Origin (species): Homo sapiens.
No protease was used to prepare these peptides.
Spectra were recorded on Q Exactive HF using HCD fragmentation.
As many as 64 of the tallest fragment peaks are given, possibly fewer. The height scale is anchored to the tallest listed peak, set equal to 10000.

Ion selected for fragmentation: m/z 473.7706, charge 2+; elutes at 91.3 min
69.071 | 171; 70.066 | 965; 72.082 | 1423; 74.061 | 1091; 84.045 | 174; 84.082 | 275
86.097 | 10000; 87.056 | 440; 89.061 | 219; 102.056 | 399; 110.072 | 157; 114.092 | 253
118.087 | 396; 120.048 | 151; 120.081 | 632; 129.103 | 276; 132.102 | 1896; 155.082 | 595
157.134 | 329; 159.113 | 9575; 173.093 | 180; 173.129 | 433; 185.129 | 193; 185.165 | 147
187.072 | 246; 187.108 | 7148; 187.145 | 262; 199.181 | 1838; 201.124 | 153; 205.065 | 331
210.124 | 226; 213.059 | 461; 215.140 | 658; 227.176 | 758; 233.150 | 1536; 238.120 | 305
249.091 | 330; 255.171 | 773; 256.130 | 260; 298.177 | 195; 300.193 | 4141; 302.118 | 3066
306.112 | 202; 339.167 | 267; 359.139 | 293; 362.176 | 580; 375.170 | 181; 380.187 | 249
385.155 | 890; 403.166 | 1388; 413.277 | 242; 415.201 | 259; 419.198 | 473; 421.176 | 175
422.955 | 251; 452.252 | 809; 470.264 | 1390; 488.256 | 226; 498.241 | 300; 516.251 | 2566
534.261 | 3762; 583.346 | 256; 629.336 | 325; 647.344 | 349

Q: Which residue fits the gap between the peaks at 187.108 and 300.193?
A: Delta = 113.085; match: leucine or isoleucine (L/I) (residue mass 113.084).

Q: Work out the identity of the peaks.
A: 132.102 y1 +L, 233.150 y2 +T, 380.187 y3 +M(+15.99), 534.261 y5 +PG, 647.344 y6 +I, 187.108 b2 +SV, 300.193 b3 +I, 413.277 b4 +I, 114.092 y1-H2O, 215.140 y2-H2O, 362.176 y3-H2O, 419.198 y4-H2O, 470.264 y5-CH4SO, 516.251 y5-H2O, 583.346 y6-CH4SO, 629.336 y6-H2O, 159.113 a2, 155.082 internal-PG, 199.181 internal-II-CO, 205.065 internal-GM(+15.99), 227.176 internal-II, 249.091 internal-M(+15.99)T, 302.118 internal-PGM(+15.99), 306.112 internal-GM(+15.99)T, 403.166 internal-PGM(+15.99)T, 415.201 internal-IPGM(+15.99), 70.066 immonium P, 72.082 immonium V, 74.061 immonium T, 86.097 immonium L/I

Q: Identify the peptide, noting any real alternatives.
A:
  SVIIPGM(+15.99)TL (99%)

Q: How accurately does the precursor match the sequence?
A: The mass error is +6.5 ppm, as the calculated m/z is 473.7675.

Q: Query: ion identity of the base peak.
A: Identity of m/z 86.097: immonium L/I - the immonium ion of leucine or isoleucine.

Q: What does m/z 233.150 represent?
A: The identity of the m/z 233.150 peak is y2: the last 2 residues (TL), charge 1+.